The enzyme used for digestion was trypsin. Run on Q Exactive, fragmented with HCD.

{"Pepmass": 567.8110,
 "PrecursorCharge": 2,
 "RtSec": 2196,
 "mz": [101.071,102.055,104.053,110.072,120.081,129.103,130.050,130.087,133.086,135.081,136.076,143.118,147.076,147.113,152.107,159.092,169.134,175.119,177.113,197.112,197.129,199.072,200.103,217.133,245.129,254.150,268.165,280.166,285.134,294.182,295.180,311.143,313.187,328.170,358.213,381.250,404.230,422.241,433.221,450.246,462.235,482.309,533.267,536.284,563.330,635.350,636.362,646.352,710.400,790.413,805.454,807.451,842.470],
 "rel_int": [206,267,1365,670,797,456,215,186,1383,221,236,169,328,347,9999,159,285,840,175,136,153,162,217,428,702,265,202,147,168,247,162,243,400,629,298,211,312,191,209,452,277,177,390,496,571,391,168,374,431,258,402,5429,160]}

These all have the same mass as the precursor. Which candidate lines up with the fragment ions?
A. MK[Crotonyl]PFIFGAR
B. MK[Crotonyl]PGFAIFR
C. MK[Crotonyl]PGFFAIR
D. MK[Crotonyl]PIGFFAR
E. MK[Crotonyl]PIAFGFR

MK[Crotonyl]PFIFGAR (A). Series b and y, matched ions: 7 for A, 5 for B, 5 for C, 5 for D and 5 for E.

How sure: 0.99
Fragment annotation: 104.053 is imm(M), 120.081 is imm(F), 175.119 is y1, 311.143 is b2-NH3, 328.170 is b2, 358.213 is internal PFI, 404.230 is y7++, 433.221 is y4-NH3, 450.246 is y4, 563.330 is y5, 710.400 is y6, 807.451 is y7